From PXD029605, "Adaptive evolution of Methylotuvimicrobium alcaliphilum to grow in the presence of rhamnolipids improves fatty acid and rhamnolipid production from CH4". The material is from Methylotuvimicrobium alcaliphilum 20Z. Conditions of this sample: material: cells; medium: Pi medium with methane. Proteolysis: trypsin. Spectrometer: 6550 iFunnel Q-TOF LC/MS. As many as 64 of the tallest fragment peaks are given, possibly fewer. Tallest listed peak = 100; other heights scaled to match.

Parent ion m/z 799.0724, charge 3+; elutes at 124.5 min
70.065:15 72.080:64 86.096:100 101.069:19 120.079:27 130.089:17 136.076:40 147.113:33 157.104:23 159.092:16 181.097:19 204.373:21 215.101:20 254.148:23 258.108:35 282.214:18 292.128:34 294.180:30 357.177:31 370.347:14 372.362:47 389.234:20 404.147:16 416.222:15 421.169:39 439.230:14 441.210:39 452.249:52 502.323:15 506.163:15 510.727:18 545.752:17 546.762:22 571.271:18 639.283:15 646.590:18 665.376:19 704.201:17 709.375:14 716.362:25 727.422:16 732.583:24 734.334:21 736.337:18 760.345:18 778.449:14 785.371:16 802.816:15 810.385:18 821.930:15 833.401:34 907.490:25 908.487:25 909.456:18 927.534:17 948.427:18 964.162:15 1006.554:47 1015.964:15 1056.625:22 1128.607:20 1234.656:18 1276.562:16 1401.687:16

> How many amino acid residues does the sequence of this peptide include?
It has 22 residues.

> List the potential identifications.
1) YQEVDVVDAAADLVEQVVSAFK	99%

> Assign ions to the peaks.
- y1, 147.113
- y2, 294.180
- y4, 452.249
- y7, 778.449
- y8, 907.490
- y9, 1006.554
- y11, 1234.656
- b2, 292.128
- b3, 421.169
- b6, 734.334
- b7, 833.401
- b8, 948.427
- b12, 1276.562
- b3-17, 404.147
- VD internal, 215.101
- QE internal, 258.108
- QEV internal, 357.177
- Imm-V, 72.080
- Imm-L/I, 86.096
- Imm-Q, 101.069
- Imm-F, 120.079
- Imm-Y, 136.076
- y8 13C, 908.487

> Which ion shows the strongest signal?
Peak at m/z 86.096, assigned Imm-L/I: the immonium ion of leucine or isoleucine.

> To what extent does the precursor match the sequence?
Compared with the calculated m/z (799.0724), the error amounts to 0.0 ppm.

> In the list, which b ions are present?
b2, b3, b6, b7, b8 and b12.

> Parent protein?
Methyltransferase type 12 (MEALZ_2741, G4SYW6), residues 63 to 84.